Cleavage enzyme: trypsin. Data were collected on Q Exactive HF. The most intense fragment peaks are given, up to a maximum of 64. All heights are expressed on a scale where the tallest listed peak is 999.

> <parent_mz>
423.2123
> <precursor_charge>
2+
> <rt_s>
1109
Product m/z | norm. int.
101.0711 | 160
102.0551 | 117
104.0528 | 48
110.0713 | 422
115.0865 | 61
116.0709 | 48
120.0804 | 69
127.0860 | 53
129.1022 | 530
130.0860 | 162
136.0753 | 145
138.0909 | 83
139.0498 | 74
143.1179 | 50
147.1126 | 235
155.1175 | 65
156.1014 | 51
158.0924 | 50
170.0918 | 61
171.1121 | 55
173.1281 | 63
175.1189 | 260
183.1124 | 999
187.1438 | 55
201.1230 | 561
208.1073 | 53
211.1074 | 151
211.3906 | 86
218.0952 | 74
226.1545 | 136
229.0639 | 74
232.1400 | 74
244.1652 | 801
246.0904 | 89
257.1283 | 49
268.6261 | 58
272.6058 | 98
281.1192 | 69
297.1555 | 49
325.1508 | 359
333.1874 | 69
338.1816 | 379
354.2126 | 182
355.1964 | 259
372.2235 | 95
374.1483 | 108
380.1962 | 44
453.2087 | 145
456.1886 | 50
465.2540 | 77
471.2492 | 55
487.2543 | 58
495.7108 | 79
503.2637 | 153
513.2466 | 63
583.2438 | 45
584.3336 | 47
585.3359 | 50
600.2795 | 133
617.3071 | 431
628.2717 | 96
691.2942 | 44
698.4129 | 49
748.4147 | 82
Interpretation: EVNMQPK (0.99)
Theoretical neutral mass: 844.4113 Da; Mass error: -1.5 ppm; Explained intensity: 49%; Bond coverage: 5 of 6; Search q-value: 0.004; Order taken from the database: E1-V2
Interpreted peaks: Imm-Q (101.0711), a1 (102.0551), Imm-M (104.0528), y1-H2O (129.1022), y1-NH3 (130.0860), y1 (147.1126), a2 (201.1230), b2-H2O (211.1074), y2-H2O (226.1545), y2 (244.1652), b3-H2O (325.1508), y3-H2O (354.2126), y3-NH3 (355.1964), y3 (372.2235), int(NMQ) (374.1483), b4-H2O (456.1886), y4 (503.2637), y5-NH3 (600.2795), y5 (617.3071)